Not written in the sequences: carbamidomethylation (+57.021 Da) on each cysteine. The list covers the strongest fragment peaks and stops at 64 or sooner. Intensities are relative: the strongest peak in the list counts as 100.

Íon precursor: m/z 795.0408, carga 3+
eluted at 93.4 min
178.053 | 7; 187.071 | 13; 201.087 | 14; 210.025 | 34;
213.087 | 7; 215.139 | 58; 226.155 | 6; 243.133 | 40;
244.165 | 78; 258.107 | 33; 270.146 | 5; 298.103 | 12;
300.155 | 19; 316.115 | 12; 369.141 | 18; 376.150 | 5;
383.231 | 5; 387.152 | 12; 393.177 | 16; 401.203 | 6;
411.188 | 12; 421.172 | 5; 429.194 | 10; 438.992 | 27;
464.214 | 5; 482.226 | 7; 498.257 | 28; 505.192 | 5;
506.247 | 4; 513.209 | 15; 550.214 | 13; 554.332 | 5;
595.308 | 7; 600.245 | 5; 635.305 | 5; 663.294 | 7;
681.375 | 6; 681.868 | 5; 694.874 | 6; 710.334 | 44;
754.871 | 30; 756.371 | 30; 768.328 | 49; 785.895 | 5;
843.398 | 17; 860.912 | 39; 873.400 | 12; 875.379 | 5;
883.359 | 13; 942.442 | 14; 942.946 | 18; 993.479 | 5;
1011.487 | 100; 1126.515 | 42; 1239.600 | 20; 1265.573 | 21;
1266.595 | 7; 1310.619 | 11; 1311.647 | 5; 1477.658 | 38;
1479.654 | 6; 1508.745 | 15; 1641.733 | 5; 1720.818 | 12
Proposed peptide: IEGEAYPDPTALDPASPYHDPK (near certain)
PTMs: none
Precursor mass error: -0.4 ppm
Backbone bonds with an ion: 12 of 21
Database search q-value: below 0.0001
Precursor neutral mass: 2382.101 Da
Marked peaks: 1011.487 [y9], 244.165 [y2], 215.139 [a2], 1126.515 [y10], 243.133 [b2], 860.912 [y16(2+)], 258.107 [GEA internal], 754.871 [y14(2+)], 756.371 [y6], 498.257 [PTALD internal], 1239.600 [y11], 300.155 [b3], 942.946 [y17(2+)+i], 843.398 [y7], 513.209 [PYHD internal], 1508.745 [y14], 942.442 [y17(2+)], 201.087 [EA internal], 187.071 [EG internal], 411.188 [b4-H2O], 1720.818 [y16], 298.103 [EGE-H2O internal], 316.115 [EGE internal], 387.152 [EGEA internal], 429.194 [b4], 213.087 [PD internal], 663.294 [b6], 595.308 [PDPTAL internal], 482.226 [b5-H2O], 226.155 [y2-H2O], 401.203 [a4], 383.231 [PTAL internal], 376.150 [YPD internal], 421.172 [GEAY internal], 875.379 [b8], 635.305 [a6], 270.146 [PTA internal], 993.479 [y9-H2O], 506.247 [y9(2+)]

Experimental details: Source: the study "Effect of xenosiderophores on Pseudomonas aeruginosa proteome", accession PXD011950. Sample species: Pseudomonas aeruginosa PAO1. Conditions of this sample: strain: PAO1; material: cell lysate; medium: iron-starvation medium. Enzyme used for proteolysis: trypsin. The experiment used Q Exactive as its mass spectrometer.